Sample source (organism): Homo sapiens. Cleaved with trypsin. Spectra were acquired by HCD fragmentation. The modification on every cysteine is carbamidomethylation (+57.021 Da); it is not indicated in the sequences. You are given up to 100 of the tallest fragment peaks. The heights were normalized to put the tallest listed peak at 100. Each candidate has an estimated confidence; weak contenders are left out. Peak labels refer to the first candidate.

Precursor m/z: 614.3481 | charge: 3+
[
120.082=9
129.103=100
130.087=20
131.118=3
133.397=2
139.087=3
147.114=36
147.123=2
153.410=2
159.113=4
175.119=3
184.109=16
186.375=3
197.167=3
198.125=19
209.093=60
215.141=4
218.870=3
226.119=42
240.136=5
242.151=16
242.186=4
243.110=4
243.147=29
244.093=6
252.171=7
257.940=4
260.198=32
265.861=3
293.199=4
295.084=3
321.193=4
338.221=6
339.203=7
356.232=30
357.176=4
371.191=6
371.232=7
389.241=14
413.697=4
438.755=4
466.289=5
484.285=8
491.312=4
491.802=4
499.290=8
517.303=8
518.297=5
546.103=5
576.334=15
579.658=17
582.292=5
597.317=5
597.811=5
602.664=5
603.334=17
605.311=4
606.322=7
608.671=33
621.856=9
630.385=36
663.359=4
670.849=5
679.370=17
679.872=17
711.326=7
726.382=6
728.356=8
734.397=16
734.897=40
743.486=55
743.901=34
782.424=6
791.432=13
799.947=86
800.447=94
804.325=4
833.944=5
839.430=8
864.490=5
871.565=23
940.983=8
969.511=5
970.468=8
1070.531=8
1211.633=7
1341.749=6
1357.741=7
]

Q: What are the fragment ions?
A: 129.10: y1-H2O; 130.09: y1-NH3; 147.11: y1; 226.12: b2-NH3; 242.15: int LQ; 242.19: y2-H2O; 243.11: int NQ; 243.15: b2; 244.09: int QD; 260.20: y2; 338.22: b3-H2O; 339.20: b3-NH3; 356.23: b3; 357.18: int LQD; 371.19: int LQE; 371.23: y3-H2O; 389.24: y3; 466.29: b4-H2O; 484.29: b4; 491.31: y8-H2O(2+); 491.80: y8-NH3(2+); 499.29: y4-H2O; 517.30: y4; 576.33: y14(3+); 582.29: b5-NH3; 597.32: b10-H2O(2+); 597.81: b10-NH3(2+); 606.32: b10(2+); 608.67: precursor-NH3(3+); 621.86: y10(2+); 630.39: y5; 670.85: y11-NH3(2+); 679.37: y11(2+); 679.87: y11(2+) M+1; 711.33: b6-NH3; 728.36: b6; 734.40: y12-H2O(2+); 734.90: y12-NH3(2+); 782.42: b13-H2O(2+); 791.43: y13-NH3(2+); 799.95: y13(2+); 800.45: y13(2+) M+1; 871.57: y7; 970.47: b8; 1211.63: b10; 1357.74: y11

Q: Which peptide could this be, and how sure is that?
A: NKLQDENQKLLQELK (confidence 0.99)